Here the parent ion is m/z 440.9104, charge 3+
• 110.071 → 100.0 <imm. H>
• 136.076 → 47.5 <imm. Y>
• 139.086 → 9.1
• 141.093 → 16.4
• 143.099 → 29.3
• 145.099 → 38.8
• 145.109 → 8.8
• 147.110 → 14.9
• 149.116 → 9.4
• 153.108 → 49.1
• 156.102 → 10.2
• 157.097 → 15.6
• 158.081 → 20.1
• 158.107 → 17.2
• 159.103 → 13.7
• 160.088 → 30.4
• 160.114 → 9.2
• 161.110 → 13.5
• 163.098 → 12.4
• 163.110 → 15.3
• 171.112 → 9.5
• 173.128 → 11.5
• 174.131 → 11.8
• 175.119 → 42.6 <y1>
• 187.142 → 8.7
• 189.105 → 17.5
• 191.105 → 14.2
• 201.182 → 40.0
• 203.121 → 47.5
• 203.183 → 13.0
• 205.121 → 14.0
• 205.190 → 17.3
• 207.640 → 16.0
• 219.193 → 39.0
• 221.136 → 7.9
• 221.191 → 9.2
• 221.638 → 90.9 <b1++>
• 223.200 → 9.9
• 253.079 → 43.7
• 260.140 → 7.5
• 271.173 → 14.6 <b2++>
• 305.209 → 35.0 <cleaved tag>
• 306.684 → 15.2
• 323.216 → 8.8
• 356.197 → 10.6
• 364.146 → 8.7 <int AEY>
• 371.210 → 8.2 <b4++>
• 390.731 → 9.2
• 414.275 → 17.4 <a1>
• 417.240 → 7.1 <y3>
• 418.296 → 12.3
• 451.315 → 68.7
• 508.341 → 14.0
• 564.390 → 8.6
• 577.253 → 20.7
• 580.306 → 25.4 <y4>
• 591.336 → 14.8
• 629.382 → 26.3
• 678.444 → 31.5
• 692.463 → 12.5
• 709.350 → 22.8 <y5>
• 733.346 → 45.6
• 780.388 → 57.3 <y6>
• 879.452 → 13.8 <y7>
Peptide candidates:
1. [+304.2054]-HVAEYIER (prob. 99%)
Calculated mass: 1319.7141 Da
Precursor error: -3.5 ppm
Explained intensity: 34%
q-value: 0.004

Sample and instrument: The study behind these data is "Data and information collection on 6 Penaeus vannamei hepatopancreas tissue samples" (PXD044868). The sample material stems from Penaeus vannamei. Proteolysis: trypsin. The instrument in this experiment was Q Exactive HF.